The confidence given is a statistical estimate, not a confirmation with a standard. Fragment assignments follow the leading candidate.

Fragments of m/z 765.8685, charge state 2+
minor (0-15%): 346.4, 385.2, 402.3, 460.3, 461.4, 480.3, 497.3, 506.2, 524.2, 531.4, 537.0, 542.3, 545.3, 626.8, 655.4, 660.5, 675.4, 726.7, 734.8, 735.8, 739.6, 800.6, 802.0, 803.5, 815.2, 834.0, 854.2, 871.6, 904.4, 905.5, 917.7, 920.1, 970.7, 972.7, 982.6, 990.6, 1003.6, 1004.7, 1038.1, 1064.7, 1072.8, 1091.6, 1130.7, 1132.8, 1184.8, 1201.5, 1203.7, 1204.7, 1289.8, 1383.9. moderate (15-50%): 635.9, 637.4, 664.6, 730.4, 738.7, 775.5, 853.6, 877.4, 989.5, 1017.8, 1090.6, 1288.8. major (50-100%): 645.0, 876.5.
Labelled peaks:
ion	m/z
y3-NH3	385.2
y3	402.3
b5-H2O	524.2
y4	531.4
y9-H2O++	537.0
b5	542.3
b6-H2O	637.4
y11++	645.0
b6	655.4
y5	660.5
y6	775.5
b8	871.6
y7	876.5
y7 M+1	877.4
b9-H2O	982.6
y8	989.5
y8 M+1	990.6
y9	1090.6
y9 M+1	1091.6
y11	1288.8
y11 M+1	1289.8
Leading candidate: [+26.0157]-TDPTTLTDEEINR
Confidence in the match: probable
Mass error: +1.0 ppm
Explained intensity: 54%
Source protein: C-1-tetrahydrofolate synthase, cytoplasmic (MTHFD1, P11586)
Measured neutral mass: 1529.722 Da

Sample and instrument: The specimen is from Homo sapiens. BioID proximity biotinylation was used to map the in-cell neighbours of the invadopodia protein Tks5 in MDA-MB-231 breast cancer cells seeded on gelatin. Biotinylated proteins captured from cells expressing full-length Tks5-BirA*, PX-domain-deleted Tks5-BirA* (short form, not localized to invadopodia) or BirA* alone were compared by label-free quantification, with biological duplicates each injected three times. The sample: strain: MDA-MB-231; material: cells; extract: avidin pulldown of biotinylated proteins. Protease for the digest: trypsin. Acquisition was done on LTQ Orbitrap Velos. MS2 resolution: low (0.5 m/z tolerance).